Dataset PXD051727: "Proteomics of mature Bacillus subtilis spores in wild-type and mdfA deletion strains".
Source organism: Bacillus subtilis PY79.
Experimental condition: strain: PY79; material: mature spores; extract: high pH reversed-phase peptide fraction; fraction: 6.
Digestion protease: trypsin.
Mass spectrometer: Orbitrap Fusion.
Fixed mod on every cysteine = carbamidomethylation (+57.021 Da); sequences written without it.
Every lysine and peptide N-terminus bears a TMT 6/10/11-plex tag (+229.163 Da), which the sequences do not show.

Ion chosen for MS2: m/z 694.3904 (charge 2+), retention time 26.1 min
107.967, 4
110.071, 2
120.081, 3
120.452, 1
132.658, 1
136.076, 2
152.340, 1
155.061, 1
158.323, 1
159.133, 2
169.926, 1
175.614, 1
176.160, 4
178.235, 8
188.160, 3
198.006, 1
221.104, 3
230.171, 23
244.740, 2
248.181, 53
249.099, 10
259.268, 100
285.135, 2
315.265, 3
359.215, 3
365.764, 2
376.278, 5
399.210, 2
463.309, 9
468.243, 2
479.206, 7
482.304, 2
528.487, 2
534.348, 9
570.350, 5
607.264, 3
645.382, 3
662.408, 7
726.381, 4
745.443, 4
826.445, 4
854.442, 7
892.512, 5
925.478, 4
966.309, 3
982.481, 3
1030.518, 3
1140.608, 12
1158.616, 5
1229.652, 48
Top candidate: EHFT[Dehydrated]QASK, 90%
Modified residues: dehydration on T4
Intensity explained: 23%
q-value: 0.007
From protein: Probable superoxide dismutase [Fe] (sodF, O35023)
Residues whose order the peaks leave open: none
Interpreted peaks: 376.278 (y1 +K) | 463.309 (y2 +S) | 534.348 (y3 +A) | 662.408 (y4 +Q) | 745.443 (y5 +T[Dehydrated]) | 892.512 (y6 +F) | 359.215 (b1 +E) | 726.381 (b4 +HFT[Dehydrated]) | 854.442 (b5 +Q) | 925.478 (b6 +A) | 645.382 (y4-17) | 826.445 (a5) | 110.071 (immonium H) | 120.081 (immonium F) | 230.171 (cleaved tag)